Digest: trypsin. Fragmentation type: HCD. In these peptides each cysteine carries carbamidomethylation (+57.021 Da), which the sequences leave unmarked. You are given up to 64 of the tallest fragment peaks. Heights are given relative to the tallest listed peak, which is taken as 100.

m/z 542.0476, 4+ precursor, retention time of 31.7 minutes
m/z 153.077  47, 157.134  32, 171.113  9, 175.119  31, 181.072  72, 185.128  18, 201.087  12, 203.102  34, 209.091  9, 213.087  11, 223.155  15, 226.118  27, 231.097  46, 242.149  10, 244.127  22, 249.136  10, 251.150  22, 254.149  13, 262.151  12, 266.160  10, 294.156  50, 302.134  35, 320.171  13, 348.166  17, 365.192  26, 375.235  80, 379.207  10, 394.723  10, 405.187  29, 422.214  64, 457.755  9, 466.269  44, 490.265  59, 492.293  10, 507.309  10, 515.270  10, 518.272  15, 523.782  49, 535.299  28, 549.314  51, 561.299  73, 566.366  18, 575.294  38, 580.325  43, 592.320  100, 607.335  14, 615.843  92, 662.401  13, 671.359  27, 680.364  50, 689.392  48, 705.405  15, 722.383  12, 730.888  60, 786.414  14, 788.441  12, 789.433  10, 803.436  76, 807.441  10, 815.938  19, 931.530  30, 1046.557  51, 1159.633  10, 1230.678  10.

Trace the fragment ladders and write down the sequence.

Converting the precursor at m/z 542.0476 (4+) to neutral mass gives 2164.161 Da.

y-ion series, C-terminus onward, starting at 19.018 (water plus a proton):
y1 175.119: +156.101 = R
y2 262.151: +87.032 = S
y3 375.235: +113.084 = L/I
y4 490.265: +115.030 = D
y5 561.299: +71.034 = A
y6 689.392: +128.093 = K
y7 803.436: +114.044 = N
y8 931.530: +128.094 = K
y9 1046.557: +115.027 = D
y10 1159.633: +113.076 = L/I
y11 1230.678: +71.045 = A
Taking the last y ion from MH+ leaves 934.49 = residues left unassigned

b-ion ladder, read starting at the N-terminus, from a single proton (1.007):
b1 181.072: +180.065 = H with the terminal +43.01
b2 294.156: +113.084 = L/I
b3 365.192: +71.036 = A
b4 422.214: +57.022 = G
b5 535.299: +113.085 = L/I
b6 592.320: +57.021 = G
b7 705.405: +113.085 = L/I

From b 705.405, y 1230.678 and the neutral mass: 230.09 = tentatively E + T, or M + V, order unknown

Combined: (carb)-HLAGLGL{230.09}ALDKNKADLSR. These steps give only the mass of each gap. Each L may be isoleucine.

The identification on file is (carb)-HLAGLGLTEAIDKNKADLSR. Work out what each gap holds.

The gap of 230.09 is TE, calculated 230.090.
The peptide's calculated mass is 2164.160 Da.

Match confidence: secure
Fragment assignments:
a1: 153.077
int(LA-CO): 157.134
int(GL): 171.113
y1: 175.119
b1: 181.072
int(LA): 185.128
int(EA): 201.087
int(TE-CO): 203.102
int(TE-H2O): 213.087
int(TE): 231.097
int(LAG): 242.149
int(DK): 244.127
y2: 262.151
a2: 266.160
b2: 294.156
int(TEA): 302.134
b3: 365.192
y3: 375.235
b8-H2O++: 394.723
b4: 422.214
y8-NH3++: 457.755
y8++: 466.269
y4: 490.265
y9-NH3++: 515.270
y9++: 523.782
b5: 535.299
y5: 561.299
y10++: 580.325
b6: 592.320
y11-NH3++: 607.335
y11++: 615.843
y12-H2O++: 671.359
y12++: 680.364
y6: 689.392
b7: 705.405
y13++: 730.888
y7-NH3: 786.414
b8-H2O: 788.441
y7: 803.436
y15++: 815.938
y8: 931.530
y9: 1046.557
y10: 1159.633
y11: 1230.678